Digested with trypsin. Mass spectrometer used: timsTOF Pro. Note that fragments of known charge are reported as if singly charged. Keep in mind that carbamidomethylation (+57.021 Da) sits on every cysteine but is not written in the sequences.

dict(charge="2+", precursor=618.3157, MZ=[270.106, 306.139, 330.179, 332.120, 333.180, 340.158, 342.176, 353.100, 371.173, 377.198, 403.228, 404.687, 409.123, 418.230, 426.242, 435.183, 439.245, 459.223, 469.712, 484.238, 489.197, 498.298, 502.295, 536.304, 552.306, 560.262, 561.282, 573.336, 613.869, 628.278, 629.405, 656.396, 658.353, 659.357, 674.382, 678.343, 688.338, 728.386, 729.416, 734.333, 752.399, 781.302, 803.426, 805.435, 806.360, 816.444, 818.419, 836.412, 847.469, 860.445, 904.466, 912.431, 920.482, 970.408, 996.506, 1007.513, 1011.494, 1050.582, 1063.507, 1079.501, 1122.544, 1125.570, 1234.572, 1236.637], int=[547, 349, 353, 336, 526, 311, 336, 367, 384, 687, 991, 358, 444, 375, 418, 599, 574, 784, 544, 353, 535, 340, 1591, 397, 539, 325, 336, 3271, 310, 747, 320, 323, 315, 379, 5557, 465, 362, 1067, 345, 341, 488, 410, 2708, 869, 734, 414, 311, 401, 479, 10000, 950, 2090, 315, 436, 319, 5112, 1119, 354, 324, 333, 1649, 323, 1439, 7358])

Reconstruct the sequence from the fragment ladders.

Charge 2+ and m/z 618.3157 put the neutral mass of the precursor at 1234.617 Da.

Beginning at water plus a proton (19.018), read the y ions from the C-terminus:
y? 403.228: +384.210 = an unresolved gap
y? 502.295: +99.067 = V
y? 573.336: +71.041 = A
y? 674.382: +101.046 = T
y? 803.426: +129.044 = E
y? 860.445: +57.019 = G
y? 1007.513: +147.068 = F
y? 1122.544: +115.031 = D
Last y ion to MH+: 113.08 = L/I

Reading, N- to C-terminus: LDFGETAV(384.210 Da) (unresolved stretches are given as masses). Mass does not tell L from I, so L stands for either.

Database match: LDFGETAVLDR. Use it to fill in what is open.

384.210 Da is LDR, whose residues add up to 384.212.
Its calculated mass is 1234.619 Da, and the precursor gives 1234.617.

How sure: 99%
Fragment matches: y8 = 860.445; y6 = 674.382; y9 = 1007.513; y5 = 573.336; y7 = 803.426; y10 = 1122.544; y4 = 502.295; y3 = 403.228; internal FGET = 435.183; b7 = 734.333